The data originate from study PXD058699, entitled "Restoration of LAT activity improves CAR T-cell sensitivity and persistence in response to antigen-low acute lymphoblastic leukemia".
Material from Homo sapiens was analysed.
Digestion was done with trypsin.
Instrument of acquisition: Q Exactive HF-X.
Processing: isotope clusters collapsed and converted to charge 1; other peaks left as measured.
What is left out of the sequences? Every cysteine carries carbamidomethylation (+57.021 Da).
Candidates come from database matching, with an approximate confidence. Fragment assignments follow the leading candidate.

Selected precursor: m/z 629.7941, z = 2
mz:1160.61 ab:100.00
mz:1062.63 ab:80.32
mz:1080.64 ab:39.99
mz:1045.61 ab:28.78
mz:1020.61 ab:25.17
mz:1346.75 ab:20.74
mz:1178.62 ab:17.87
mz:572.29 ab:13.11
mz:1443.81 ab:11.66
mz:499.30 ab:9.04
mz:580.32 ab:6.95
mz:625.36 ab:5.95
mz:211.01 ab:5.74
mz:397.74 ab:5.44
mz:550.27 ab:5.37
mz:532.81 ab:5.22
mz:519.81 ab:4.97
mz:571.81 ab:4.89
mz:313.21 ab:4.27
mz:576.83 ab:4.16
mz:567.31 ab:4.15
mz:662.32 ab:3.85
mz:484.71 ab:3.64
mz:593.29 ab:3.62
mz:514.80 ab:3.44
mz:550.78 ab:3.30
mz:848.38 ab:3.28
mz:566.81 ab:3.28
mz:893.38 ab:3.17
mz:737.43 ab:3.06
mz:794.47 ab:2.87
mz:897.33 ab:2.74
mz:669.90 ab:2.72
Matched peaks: b2+ at 313.21; y5+ at 499.30; b4+ at 593.29; b5-H3PO4+ at 662.32
Peptide call: RRS[Phospho]LS[Phospho]PLGGR, 90%
PTMs: phosphorylation on S3 and phosphorylation on S5; Mass error: -0.6 ppm; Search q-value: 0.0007; Organism: Homo sapiens